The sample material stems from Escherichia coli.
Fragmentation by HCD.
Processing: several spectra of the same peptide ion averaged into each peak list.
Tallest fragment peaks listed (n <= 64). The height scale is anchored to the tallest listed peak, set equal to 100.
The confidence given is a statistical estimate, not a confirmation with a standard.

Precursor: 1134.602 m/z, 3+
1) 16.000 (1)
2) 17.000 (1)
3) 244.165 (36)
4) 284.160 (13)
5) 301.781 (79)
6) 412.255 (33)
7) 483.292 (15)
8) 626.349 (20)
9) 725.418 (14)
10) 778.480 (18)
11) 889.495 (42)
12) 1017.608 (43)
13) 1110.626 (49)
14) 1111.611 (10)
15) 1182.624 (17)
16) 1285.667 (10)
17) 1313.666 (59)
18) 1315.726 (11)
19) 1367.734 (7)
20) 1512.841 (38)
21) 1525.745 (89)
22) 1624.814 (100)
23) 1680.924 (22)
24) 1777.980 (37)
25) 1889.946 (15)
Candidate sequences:
1. RPEQPALATFAMPDVPPAPTPAEPAAPVVAPAPK - 0.90
Modifications: none; Chemical formula: C156H245N39O44S; Matched intensity: 74%; Bond coverage: 11 of 33; Protein: Ribonuclease E (rne, P21513); Residues: 523-556; Taxon: Escherichia coli; Residues the ladder does not order: R1-A11, P13-D14, P17-A18, P19-E23, P24-A26, P27-V29, P31-A32, P33-K34
Peak annotations: y2 244.165; y4 412.255; y5 483.292; y8 778.480; y19^2+ 889.495; y11 1017.608; b11 1182.624; a12 1285.667; b12 1313.666; y16 1512.841; b14 1525.745; b15 1624.814; y18 1680.924; y19 1777.980; b18 1889.946